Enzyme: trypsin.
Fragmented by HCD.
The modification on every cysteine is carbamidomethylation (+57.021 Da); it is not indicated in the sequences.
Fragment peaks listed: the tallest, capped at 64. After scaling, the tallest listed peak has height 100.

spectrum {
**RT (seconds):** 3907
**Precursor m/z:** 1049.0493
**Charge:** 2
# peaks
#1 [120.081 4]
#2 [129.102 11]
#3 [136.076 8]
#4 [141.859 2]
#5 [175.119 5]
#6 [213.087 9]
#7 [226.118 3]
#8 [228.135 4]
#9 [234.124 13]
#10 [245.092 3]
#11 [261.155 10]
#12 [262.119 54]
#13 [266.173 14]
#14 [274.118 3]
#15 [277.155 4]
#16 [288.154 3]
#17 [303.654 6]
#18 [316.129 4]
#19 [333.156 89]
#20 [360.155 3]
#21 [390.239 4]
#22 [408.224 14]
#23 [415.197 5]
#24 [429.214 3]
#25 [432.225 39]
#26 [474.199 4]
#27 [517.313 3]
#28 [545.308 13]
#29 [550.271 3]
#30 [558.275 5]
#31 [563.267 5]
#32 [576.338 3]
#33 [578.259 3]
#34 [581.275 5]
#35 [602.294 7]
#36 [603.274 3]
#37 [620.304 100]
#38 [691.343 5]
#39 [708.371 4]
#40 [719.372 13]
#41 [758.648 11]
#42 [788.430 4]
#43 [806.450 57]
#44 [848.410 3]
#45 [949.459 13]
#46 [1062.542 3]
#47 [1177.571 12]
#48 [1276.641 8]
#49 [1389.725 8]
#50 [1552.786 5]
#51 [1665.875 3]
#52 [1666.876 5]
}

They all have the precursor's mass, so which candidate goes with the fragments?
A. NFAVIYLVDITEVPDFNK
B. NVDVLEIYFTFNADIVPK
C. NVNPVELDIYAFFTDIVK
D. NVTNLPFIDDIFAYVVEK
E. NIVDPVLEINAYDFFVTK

The answer is A, NFAVIYLVDITEVPDFNK.

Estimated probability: 99%
Ion assignments:
- 261.16: y2
- 408.22: y3
- 620.30: y5
- 719.37: y6
- 848.41: y7
- 949.46: y8
- 1062.54: y9
- 1177.57: y10
- 1276.64: y11
- 1389.73: y12
- 1552.79: y13
- 1665.88: y14
- 262.12: b2
- 333.16: b3
- 432.23: b4
- 545.31: b5
- 708.37: b6
- 129.10: y1-H2O
- 602.29: y5-H2O
- 603.27: y5-NH3
- 245.09: b2-NH3
- 316.13: b3-NH3
- 415.20: b4-NH3
- 691.34: b6-NH3
- 234.12: a2
- 517.31: a5
- 213.09: PD internal
- 277.16: IY internal
- 360.16: PDF internal
- 390.24: IYL internal
- 474.20: PDFN internal
- 120.08: imm. F
- 136.08: imm. Y
- 1666.88: y14 isotope